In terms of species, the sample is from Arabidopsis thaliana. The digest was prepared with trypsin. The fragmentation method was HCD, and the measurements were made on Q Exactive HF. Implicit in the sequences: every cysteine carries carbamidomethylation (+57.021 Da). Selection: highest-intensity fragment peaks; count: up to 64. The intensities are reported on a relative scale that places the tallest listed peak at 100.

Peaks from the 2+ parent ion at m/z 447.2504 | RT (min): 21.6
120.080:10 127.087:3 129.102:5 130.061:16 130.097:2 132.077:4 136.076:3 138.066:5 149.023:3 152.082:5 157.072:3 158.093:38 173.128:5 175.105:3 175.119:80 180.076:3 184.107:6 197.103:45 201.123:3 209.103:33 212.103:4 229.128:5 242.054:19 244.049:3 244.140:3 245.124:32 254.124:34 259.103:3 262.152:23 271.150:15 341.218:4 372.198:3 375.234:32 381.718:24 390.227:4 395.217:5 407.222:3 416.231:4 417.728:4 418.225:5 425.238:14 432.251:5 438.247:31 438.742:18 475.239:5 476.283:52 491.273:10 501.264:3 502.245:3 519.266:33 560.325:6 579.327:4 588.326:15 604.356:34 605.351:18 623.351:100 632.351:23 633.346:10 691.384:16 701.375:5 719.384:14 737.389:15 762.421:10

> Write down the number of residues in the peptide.
Length: 7 residues.

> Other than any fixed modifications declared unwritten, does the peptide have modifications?
No modifications to list.

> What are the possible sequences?
NRTFISR
Probability correct: 0.99

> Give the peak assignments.
- 175.12: y1
- 262.15: y2
- 375.23: y3
- 623.35: y5
- 390.23: y6(2+)
- 271.15: b2
- 372.20: b3
- 519.27: b4
- 632.35: b5
- 719.38: b6
- 158.09: y1-NH3
- 244.14: y2-H2O
- 245.12: y2-NH3
- 762.42: y6-NH3
- 381.72: y6-NH3(2+)
- 254.12: b2-NH3
- 502.25: b4-NH3
- 701.38: b6-H2O
- 491.27: a4
- 604.36: a5
- 691.38: a6
- 438.25: precursor-H2O(2+)
- 438.74: precursor-NH3(2+)
- 173.13: int(IS-CO)
- 201.12: int(IS)
- 120.08: imm F

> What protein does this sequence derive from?
Ubiquitin-like protease family profile domain-containing protein (AXX17_ATUG01850, A0A178U605), residues 487 to 493 (shared; other genes: 1).

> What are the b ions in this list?
b2, b3, b4, b5 and b6.

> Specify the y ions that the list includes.
y1, y2, y3, y5 and y6.

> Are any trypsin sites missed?
1, C-terminal to R2.